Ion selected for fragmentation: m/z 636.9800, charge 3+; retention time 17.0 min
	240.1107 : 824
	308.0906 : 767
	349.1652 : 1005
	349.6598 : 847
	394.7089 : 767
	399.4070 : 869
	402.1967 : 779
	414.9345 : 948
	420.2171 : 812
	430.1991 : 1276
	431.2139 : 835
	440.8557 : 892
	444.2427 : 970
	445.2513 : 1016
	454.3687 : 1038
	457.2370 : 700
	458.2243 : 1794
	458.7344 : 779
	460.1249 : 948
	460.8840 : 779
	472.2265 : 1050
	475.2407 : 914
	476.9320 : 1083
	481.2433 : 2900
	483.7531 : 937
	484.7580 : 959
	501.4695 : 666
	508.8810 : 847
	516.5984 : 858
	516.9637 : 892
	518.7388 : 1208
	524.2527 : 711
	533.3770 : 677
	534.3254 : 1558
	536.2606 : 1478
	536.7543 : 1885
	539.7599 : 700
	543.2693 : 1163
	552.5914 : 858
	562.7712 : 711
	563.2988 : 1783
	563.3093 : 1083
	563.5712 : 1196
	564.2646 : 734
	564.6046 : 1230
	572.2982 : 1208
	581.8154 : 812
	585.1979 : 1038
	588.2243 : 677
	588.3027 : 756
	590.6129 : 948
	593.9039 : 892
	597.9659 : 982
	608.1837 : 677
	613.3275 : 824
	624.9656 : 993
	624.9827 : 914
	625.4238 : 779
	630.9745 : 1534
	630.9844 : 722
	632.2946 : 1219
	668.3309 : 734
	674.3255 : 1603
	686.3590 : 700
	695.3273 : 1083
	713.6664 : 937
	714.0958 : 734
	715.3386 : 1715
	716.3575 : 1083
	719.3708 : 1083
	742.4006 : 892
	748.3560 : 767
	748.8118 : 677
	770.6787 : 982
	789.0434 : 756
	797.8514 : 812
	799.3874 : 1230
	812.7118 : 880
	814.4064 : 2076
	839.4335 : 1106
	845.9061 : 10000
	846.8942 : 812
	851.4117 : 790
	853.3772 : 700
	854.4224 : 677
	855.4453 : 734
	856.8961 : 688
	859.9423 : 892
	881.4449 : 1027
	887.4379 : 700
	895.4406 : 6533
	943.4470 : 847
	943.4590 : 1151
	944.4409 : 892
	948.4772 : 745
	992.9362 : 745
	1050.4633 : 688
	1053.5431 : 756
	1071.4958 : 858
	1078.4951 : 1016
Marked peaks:
| m/z | ion |
|---|---|
| 563.2988 | y5 |
| 483.7531 | y8^2+ |
| 854.4224 | y15^2+ |
| 715.3386 | b7 |
| 814.4064 | b8 |
| 943.4470 | b9 |
| 472.2265 | b9^2+ |
| 1071.4958 | b10 |
| 536.2606 | b10^2+ |
| 845.9061 | b15^2+ |
| 895.4406 | b16^2+ |
| 674.3255 | y6-NH3 |
| 948.4772 | y8-H2O |
| 475.2407 | y8-NH3^2+ |
| 1078.4951 | y9-NH3 |
| 539.7599 | y9-NH3^2+ |
| 349.1652 | b7-H2O^2+ |
| 349.6598 | b7-NH3^2+ |
| 630.9745 | p-H2O^3+ |
| 444.2427 | internal KTDV |
Suggested sequence: SNNAKEAVEQFQKTDVT
Chance of being right: 0.99
Molecular formula: C80H129N23O31 | Precursor mass error: -2.3 ppm

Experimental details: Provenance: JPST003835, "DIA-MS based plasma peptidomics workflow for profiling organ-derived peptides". The biological material was derived from Mus musculus. No protease digestion was performed before the peptides were measured. Acquired on timsTOF HT.